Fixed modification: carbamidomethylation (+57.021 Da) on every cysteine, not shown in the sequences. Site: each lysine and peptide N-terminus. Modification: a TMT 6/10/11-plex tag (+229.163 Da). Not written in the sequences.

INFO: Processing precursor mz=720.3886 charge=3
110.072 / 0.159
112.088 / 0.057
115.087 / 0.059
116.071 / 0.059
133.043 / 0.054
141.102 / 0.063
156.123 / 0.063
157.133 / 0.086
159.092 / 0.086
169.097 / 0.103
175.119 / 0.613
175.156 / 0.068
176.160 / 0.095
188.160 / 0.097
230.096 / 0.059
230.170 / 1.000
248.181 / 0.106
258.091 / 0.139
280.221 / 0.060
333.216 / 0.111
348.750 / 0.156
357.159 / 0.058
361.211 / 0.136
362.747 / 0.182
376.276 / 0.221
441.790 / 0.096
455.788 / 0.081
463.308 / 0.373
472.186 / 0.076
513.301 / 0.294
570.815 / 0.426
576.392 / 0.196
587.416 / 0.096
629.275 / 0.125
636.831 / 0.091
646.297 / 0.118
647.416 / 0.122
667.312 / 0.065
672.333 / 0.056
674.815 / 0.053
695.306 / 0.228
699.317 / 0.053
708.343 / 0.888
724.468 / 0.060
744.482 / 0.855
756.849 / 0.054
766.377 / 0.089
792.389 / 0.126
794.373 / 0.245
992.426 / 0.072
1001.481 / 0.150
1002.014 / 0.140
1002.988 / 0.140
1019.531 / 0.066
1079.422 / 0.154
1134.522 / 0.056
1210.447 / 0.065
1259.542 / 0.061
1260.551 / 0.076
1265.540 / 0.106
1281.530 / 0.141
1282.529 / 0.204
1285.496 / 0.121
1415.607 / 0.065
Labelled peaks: y1 +K 376.28 | y2 +S 463.31 | y3 +L 576.39 | y5 +PA 744.48 | y7 +CD 1019.53 | b2++ +KH 362.75 | b3++ +W 455.79 | b4++ +D 513.30 | b5++ +D 570.82 | b7++ +CD 708.34 | b9++ +PA 792.39 | immonium H 110.07 | immonium C(cam) 133.04 | immonium W 159.09 | tag ion 230.17
ID: KHWDDCDPALSK
Estimated confidence: 0.99
Other contenders: nothing close
Chemical formula: C87[13C]12H154N21[15N]3O27S
Calculated mass: 2158.1450 Da
Share of listed intensity explained: 48%
Bond coverage: 8 of 11
Protein's organism: Felis catus

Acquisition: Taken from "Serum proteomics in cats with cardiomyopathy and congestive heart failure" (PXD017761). Sample organism: Felis catus. Conditions of this sample: material: serum. Enzymatic digestion was performed using trypsin. The data come from Q Exactive.